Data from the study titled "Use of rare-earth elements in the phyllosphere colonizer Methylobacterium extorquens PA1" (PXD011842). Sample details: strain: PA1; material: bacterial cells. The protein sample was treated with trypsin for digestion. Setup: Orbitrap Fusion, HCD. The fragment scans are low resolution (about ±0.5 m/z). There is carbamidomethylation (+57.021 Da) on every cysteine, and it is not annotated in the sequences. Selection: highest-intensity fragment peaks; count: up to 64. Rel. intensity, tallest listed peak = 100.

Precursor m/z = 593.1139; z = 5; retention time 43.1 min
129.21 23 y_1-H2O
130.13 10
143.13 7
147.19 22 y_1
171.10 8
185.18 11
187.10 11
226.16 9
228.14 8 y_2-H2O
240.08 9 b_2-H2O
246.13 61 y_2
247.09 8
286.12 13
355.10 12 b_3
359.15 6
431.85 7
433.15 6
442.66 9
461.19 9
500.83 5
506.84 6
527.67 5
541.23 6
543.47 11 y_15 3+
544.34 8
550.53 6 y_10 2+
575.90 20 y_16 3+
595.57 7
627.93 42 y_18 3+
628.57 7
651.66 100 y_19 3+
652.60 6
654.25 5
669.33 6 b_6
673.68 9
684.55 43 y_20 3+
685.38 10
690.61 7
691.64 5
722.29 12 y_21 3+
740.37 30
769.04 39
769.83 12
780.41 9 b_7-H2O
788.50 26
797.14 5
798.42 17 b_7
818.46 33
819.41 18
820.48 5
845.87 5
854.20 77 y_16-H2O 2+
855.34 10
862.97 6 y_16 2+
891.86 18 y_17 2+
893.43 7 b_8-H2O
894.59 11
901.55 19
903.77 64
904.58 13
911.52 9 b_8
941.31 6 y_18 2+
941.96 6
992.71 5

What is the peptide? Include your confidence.
EKPQEGEIVAVGPGARDEQGRVNALDVK
Match confidence: high

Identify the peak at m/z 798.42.
m/z 798.42 represents b_7, namely the first 7 residues (EKPQEGE), charge 1+.

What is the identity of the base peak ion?
The annotation at m/z 651.66 is y_19 3+, which stands for the last 19 residues (AVGPGARDEQGRVNALDVK), charge 3+.

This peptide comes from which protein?
Co-chaperonin GroES (groS, A0A2N9AI53), residues 54 to 81; number of other genes with the same peptide: 1.

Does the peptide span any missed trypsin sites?
The number of missed sites is 2: after R16 and R21.